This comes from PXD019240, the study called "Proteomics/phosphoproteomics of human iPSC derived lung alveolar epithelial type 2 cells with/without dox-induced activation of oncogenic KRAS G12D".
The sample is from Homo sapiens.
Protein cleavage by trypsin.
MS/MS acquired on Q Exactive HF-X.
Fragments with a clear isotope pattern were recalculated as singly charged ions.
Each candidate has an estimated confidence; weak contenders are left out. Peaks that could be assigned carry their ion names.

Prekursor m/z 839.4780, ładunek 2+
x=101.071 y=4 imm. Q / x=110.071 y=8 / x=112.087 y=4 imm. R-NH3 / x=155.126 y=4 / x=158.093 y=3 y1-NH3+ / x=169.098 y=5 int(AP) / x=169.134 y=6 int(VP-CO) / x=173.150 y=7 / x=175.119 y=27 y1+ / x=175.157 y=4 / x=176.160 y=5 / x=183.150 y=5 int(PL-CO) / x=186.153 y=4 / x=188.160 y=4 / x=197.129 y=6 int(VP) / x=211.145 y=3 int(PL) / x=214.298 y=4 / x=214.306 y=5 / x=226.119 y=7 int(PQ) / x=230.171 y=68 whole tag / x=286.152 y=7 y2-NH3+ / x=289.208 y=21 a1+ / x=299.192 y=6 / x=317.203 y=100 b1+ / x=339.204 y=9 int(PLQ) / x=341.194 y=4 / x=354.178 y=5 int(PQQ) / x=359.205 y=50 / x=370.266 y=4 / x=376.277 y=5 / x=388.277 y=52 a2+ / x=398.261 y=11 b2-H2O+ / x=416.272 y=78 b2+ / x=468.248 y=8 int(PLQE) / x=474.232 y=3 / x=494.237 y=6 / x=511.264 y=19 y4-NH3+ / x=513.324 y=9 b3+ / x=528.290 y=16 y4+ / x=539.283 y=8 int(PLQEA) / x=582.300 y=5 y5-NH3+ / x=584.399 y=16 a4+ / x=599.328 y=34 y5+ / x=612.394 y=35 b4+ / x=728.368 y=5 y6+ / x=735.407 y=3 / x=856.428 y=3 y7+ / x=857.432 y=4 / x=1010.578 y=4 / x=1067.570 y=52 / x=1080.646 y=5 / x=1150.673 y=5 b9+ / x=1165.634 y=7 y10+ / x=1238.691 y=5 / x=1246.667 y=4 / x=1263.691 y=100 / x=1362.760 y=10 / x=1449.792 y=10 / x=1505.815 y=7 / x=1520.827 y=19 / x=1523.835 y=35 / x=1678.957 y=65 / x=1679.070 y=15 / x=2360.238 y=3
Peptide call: [TMT6plex]-SVPVPLQEAPQQR
ID confidence: confident
Modifications: a TMT 6/10/11-plex tag on the N-terminus | Theoretical neutral mass: 1676.9413 Da | Precursor error: +0.1 ppm | Protein: SH3 and PX domain-containing protein 2B (SH3PXD2B, A1X283) | Residues: 742-754